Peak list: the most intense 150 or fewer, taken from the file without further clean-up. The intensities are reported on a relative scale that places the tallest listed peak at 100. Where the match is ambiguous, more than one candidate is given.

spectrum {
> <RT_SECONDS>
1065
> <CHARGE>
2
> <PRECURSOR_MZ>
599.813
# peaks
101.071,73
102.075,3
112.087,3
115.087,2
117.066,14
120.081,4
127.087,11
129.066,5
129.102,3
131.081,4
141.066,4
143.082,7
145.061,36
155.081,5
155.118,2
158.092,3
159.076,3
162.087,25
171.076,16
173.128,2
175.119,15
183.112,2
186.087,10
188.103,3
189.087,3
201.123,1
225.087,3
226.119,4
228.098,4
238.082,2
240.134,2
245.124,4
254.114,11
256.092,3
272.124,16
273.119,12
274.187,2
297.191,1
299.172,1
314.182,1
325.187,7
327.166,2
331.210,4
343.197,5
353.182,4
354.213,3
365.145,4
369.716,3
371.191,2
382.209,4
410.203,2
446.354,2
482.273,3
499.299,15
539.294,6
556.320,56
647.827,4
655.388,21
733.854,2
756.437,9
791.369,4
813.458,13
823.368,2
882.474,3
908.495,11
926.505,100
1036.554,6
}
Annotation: y1+ 175.119, y2+ 274.187, y3+ 331.210, y5+ 499.299, y6+ 556.320, y7+ 655.388, y8+ 756.437, y9+ 813.458, y10+ 926.505, b2+ 145.061, b3+ 273.119, y1-NH3+ 158.092, y3-NH3+ 314.182, y5-NH3+ 482.273, y6-NH3+ 539.294, y8-H2O++ 369.716, y10-H2O+ 908.495, y11-H2O+ 1036.554, b3-NH3+ 256.092, a2+ 117.066, a3+ 245.124, int. GP-CO 127.087, int. AG 129.066, int. GT-CO 131.081, int. GT-H2O 141.066, int. P[Oxidation]G-CO 143.082, int. GP 155.081, int. GT 159.076, int. P[Oxidation]G 171.076, int. TV-CO 173.128, int. TV-H2O 183.112, int. GQ 186.087, int. TV 201.123, int. GPA 226.119, int. P[Oxidation]GT-H2O 254.114, int. P[Oxidation]GT 272.124, int. VGPA 325.187, int. P[Oxidation]GTV 371.191, Imm-Q 101.071, Imm-R-NH3 112.087, Imm-Q 13C 102.075
Candidates:
1) SGQP[Oxidation]GTVGPAGVR (confidence 90%)
Modified residues: oxidation on P4; Chemical formula: C49H83N17O18; Share of listed intensity explained: 84%; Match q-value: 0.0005; Taxon: Equus caballus; Observed mass: 1197.611 Da; Stretches of unproven order: S1-G2, P9-A10

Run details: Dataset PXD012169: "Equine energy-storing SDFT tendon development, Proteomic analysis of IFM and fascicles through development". Organism of origin: Equus caballus. Recorded for this sample: material: superficial digital flexor tendon fascicles; time: 1-2 years. The proteins were cleaved with trypsin. Mass spectrometer: Q Exactive.